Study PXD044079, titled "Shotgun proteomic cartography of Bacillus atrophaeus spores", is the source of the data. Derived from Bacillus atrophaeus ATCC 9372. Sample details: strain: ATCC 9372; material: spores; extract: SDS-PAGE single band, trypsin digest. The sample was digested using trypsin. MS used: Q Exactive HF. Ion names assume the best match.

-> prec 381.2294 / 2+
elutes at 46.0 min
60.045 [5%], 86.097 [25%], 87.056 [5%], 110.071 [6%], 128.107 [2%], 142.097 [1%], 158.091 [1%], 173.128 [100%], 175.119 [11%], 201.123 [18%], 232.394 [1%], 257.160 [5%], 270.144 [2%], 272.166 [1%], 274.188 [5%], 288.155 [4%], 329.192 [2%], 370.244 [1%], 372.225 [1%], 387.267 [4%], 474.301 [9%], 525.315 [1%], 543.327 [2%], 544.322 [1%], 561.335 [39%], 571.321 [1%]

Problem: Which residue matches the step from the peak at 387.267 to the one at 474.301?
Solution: Subtraction gives 87.034, which matches the residue mass of serine (S) (87.032).

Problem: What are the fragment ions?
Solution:
| m/z | ion |
|---|---|
| 175.119 | y1 +R |
| 274.188 | y2 +V |
| 387.267 | y3 +I |
| 474.301 | y4 +S |
| 561.335 | y5 +S |
| 201.123 | b2 +SL |
| 288.155 | b3 +S |
| 158.091 | y1-NH3 |
| 257.160 | y2-NH3 |
| 370.244 | y3-NH3 |
| 543.327 | y5-H2O |
| 272.166 | y5-H2O²⁺ |
| 270.144 | b3-H2O |
| 60.045 | a1 |
| 173.128 | a2 |
| 372.225 | prec-H2O²⁺ |
| 86.097 | imm L/I |

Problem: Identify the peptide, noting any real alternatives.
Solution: SLSSIVR
Match probability: 99%